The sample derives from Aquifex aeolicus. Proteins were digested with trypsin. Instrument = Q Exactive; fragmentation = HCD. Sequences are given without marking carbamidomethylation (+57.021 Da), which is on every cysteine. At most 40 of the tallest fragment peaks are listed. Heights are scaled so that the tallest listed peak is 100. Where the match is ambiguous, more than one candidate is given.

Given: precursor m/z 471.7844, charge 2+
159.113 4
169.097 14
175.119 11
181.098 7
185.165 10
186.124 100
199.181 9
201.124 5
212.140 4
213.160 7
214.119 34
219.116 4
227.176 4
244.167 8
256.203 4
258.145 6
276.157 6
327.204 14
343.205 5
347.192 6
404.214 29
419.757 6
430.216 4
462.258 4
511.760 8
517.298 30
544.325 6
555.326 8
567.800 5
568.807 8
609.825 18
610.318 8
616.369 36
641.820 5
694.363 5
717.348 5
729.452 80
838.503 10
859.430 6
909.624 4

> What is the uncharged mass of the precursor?
It is 941.554 Da, since (m/z − 1.00728) × 2 gives that value.

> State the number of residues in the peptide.
It has 9 residues.

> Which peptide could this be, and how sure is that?
NVLVIGAEK, probability 0.99

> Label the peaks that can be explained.
276.16 [y2], 347.19 [y3], 404.21 [y4], 517.30 [y5], 616.37 [y6], 729.45 [y7], 214.12 [b2], 327.20 [b3], 258.15 [y2-H2O], 186.12 [a2], 185.17 [internal-VL-CO], 213.16 [internal-VL]

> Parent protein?
Beta-ketoacyl-[acyl-carrier-protein] synthase III (fabH, O67185), residues 132 to 140.

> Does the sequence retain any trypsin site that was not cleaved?
No missed sites.

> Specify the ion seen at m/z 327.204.
The m/z 327.204 peak is b3, meaning the first 3 residues (NVL), charge 1+.

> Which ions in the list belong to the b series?
b2 and b3.